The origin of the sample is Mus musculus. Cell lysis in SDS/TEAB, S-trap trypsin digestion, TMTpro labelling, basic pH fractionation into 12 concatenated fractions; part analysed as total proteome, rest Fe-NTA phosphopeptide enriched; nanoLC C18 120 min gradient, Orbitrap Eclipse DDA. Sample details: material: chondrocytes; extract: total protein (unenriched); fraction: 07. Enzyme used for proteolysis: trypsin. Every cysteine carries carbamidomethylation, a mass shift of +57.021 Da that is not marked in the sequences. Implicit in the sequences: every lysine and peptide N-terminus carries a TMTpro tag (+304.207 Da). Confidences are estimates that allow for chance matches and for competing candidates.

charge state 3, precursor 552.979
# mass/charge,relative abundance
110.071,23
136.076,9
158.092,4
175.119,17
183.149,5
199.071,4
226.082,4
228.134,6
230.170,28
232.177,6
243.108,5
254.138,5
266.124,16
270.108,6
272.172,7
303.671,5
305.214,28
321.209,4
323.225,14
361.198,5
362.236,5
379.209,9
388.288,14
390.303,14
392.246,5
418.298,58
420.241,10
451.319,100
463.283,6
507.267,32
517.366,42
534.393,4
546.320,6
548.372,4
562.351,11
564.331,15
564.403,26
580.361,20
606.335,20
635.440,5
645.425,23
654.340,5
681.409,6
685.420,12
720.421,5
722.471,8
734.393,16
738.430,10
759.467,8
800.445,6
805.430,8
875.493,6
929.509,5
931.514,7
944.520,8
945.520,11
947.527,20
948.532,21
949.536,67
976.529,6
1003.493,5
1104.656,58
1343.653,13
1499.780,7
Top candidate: IVQNCGTEK 99%
Chemical formula: C58[13C]14H123N15[15N]4O22S; Intensity explained: 34%; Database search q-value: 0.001; Neutral mass: 1655.915 Da; Order taken from the database: none
Fragment ions: 305.214 -> whole tag, 390.303 -> a1, 418.298 -> b1, 451.319 -> y1, 517.366 -> b2, 562.351 -> y2-H2O, 580.361 -> y2, 645.425 -> b3, 681.409 -> y3, 720.421 -> y4-H2O, 738.430 -> y4, 759.467 -> b4